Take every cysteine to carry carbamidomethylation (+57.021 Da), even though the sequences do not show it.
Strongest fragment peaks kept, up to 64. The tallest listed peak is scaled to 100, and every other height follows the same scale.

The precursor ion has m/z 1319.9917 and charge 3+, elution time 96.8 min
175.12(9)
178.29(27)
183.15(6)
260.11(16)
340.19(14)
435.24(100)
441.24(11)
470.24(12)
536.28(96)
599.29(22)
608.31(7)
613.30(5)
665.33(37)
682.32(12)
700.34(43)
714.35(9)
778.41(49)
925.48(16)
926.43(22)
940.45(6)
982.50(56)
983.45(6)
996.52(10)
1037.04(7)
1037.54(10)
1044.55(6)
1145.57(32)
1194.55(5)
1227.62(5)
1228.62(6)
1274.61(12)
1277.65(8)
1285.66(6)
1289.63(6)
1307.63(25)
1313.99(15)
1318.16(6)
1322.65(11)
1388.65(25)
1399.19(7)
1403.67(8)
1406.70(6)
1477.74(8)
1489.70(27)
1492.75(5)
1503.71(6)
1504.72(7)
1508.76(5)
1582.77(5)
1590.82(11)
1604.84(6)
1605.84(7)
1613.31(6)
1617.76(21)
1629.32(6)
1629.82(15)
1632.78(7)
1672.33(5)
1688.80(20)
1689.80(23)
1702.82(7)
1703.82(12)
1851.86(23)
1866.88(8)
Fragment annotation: none made
Best match: unassigned
Neutral mass: 3956.953 Da

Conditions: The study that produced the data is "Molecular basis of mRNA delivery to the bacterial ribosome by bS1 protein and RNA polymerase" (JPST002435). organism=Escherichia coli. The study examines how the 30S ribosomal subunit is recruited to mRNAs by ribosomal protein bS1 and RNA polymerase, combining cryo-EM, single-molecule fluorescence and whole-cell cross-linking mass spectrometry. These runs are peptide size-exclusion fractions of one cross-linked E. coli sample enriched by RNA polymerase (RpoB) pull-down, each injected once or twice. Sample conditions: fraction: peptide SEC fraction 5. Peptides were generated by digestion with trypsin. Tandem mass spectra were obtained on Orbitrap Fusion Lumos by means of HCD fragmentation.